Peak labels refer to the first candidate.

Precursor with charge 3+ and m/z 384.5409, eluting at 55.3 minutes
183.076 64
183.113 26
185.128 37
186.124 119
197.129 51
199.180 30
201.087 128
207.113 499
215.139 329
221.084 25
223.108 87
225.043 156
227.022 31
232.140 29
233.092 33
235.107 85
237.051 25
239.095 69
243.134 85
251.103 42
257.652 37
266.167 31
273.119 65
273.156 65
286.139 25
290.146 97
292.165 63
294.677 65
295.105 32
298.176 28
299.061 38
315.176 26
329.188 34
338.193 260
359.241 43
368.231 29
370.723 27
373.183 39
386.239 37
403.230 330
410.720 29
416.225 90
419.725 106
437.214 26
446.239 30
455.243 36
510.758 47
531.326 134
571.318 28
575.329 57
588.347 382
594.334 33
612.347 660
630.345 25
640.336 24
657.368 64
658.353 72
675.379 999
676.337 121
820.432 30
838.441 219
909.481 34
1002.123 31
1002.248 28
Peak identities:
y6	675.38
AY-28 internal	207.11
y5	588.35
y3	403.23
a2	215.14
y6^2	338.19
y7	838.44
y4	531.33
EA internal	201.09
GK internal	186.12
y7^2	419.73
y2	290.15
YS-28 internal	223.11
AY internal	235.11
b2	243.13
y6-17	658.35
y5^2	294.68
y2-17	273.12
SGK internal	273.16
EA-18 internal	183.08
y6-18	657.37
y9-18^2	510.76
YS internal	251.10
SGKL internal	386.24
y4-17^2	257.65
y8^2	455.24
y6-18^2	329.19
y8	909.48
YS-18 internal	233.09
y4^2	266.17
y8-18^2	446.24
y7-18	820.43
y7-18^2	410.72
y5-17	571.32
Best hit: LEAYSGKLDR
Conf.: very high, 99%
PTMs: none
Chemical formula: C50H82N14O17
Calculated monoisotopic mass: 1150.5982 Da
Explained intensity: 71%
Bonds covered: 7 of 9
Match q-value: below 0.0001
Source protein: ATP-dependent protease subunit HslV (hslV, Q8KD62)
Residues whose order the peaks leave open: L1-E2, D9-R10

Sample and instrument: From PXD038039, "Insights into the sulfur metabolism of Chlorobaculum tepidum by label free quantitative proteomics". The sample originates from Chlorobaculum tepidum TLS. Conditions of this sample: material: whole cell lysate; time: 40 hours post incubation. Digestion: trypsin. Fragment ions were generated by HCD.